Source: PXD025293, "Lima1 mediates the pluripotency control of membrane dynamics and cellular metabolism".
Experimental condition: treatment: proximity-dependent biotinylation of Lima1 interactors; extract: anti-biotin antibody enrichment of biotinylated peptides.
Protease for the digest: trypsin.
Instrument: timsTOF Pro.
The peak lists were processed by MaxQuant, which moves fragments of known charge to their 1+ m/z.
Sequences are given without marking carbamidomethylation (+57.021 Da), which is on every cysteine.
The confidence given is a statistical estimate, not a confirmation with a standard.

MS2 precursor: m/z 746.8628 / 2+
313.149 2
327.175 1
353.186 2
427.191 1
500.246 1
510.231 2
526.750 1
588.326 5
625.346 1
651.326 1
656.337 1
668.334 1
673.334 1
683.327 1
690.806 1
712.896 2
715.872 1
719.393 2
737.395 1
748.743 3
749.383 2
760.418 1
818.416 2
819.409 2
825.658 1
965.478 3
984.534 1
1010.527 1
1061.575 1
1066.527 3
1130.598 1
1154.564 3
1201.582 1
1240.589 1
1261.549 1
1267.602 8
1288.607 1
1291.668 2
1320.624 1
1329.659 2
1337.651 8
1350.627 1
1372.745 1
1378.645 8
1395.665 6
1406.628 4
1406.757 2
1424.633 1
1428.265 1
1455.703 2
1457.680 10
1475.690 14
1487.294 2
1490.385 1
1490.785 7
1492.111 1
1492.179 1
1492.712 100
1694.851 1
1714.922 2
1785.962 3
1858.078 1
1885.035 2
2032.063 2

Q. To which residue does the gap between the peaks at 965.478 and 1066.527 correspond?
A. Measured gap 101.049 versus residue mass 101.048: a match to threonine (T).

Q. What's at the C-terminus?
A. Residue: arginine (R).

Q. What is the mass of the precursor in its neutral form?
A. Take the m/z, subtract 1.00728, multiply what remains by 2, and you get 1491.711 Da.

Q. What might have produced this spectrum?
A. PQNSTFTEHLYR, probability 99%

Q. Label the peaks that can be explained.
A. [(1492.712, "parent"), (1378.645, "y11-NH3"), (1267.602, "y10"), (1395.665, "y11"), (588.326, "y4"), (1066.527, "y8"), (965.478, "y7"), (510.231, "b5-H2O"), (818.416, "y6"), (427.191, "b4")]

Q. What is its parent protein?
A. Mini-chromosome maintenance complex-binding protein (Mcmbp, Q8R3C0), residues 397 to 408.